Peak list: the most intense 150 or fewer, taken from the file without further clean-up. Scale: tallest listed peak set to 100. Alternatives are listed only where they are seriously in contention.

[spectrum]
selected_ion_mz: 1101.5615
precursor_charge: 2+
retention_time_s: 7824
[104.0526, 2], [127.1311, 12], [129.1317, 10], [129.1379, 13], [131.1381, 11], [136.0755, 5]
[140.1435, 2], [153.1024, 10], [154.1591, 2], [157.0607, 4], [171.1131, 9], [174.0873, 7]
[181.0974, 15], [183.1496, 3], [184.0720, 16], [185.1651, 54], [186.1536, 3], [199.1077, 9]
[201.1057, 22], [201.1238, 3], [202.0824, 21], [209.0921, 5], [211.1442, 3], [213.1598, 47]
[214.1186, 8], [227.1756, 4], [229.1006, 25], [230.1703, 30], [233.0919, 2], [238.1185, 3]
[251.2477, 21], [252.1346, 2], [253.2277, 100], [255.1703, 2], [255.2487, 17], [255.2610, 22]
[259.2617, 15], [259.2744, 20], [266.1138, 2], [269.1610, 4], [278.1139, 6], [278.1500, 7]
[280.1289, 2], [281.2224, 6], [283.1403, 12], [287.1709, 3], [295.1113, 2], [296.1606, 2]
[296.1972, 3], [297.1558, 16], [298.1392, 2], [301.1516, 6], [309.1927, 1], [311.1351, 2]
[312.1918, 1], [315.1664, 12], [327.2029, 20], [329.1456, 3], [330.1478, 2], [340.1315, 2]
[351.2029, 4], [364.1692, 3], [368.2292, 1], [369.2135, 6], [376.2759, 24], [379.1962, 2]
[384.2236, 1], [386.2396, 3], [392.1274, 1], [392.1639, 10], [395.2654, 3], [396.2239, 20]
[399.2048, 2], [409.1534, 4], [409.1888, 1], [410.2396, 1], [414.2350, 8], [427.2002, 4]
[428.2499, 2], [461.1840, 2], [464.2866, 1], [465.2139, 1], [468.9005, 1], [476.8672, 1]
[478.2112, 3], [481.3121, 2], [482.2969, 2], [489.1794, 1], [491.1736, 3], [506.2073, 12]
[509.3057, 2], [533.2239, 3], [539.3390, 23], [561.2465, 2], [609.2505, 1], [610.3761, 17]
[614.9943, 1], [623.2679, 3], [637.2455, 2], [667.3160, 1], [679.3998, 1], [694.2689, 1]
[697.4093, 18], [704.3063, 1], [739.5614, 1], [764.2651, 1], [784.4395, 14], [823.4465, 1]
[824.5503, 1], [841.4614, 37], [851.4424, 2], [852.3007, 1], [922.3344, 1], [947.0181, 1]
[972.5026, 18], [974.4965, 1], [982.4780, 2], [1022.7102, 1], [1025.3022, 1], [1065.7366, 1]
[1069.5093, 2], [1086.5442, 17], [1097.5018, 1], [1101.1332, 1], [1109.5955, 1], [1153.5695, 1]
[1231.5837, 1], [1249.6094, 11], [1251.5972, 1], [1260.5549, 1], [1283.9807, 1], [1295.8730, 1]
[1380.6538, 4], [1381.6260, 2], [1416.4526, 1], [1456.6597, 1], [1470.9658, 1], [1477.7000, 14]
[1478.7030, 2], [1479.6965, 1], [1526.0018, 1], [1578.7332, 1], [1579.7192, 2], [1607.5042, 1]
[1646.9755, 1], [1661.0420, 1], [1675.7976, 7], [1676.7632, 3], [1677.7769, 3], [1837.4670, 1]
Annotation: 376.28 (y1), 539.34 (y2), 610.38 (y3), 697.41 (y4), 784.44 (y5), 841.46 (y6), 972.50 (y7), 1086.54 (y8), 1249.61 (y9), 1380.65 (y10), 1477.70 (y11), 1675.80 (y13), 213.16 (b2), 327.20 (b3), 414.24 (b4), 679.40 (y4-H2O), 823.45 (y6-H2O), 1069.51 (y8-NH3), 309.19 (b3-H2O), 396.22 (b4-H2O), 509.31 (b5-H2O), 185.17 (a2), 386.24 (a4), 278.15 (int(PTP-H2O)), 283.14 (int(VNS-H2O)), 296.16 (int(PTP)), 297.16 (int(NSL-H2O)), 301.15 (int(VNS)), 312.19 (int(LPT)), 315.17 (int(NSL)), 330.15 (int(TPM)), 392.16 (int(PMY)), 409.15 (int(MYN)), 427.20 (int(PTPM)), 506.21 (int(PMYN)), 637.25 (int(PMYNM)), 694.27 (int(PMYNMG)), 704.31 (int(PTPMYN)), 104.05 (imm M), 136.08 (imm Y), 230.17 (cleaved tag), 127.13 (tag reporter), 129.13 (tag reporter), 129.14 (tag reporter), 131.14 (tag reporter), 1478.70 (y11 isotope), 1479.70 (y11 2nd isotope)
Candidates, best first:
1. LVNSLPTPMYNMGSSAYK[TMT6plex] | firm, 99%
PTMs: a TMT 6/10/11-plex tag on K18
Elemental formula: C95[13C]4H157N22[15N]O29S2
Monoisotopic mass: 2201.1064 Da
Precursor error: +1.0 ppm
Explained intensity: 51%
Cleavages seen: 15 of 17
Measured neutral mass: 2201.108 Da
Order not shown by the fragments: L1-V2, P6-T7

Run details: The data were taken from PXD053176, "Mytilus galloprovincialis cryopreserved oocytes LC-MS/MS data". Source organism: Mytilus galloprovincialis. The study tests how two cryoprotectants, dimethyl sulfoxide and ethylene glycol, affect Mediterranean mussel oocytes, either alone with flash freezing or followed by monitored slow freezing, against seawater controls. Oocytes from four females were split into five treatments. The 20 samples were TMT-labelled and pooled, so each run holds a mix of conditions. Experimental condition: material: oocytes; multiplexed conditions: seawater control, DMSO 1.5 M, ethylene glycol 1.5 M, each cryoprotectant with flash freezing or monitored slow freezing; fraction: 6. The proteins had been digested by trypsin. Run on LTQ Orbitrap Elite.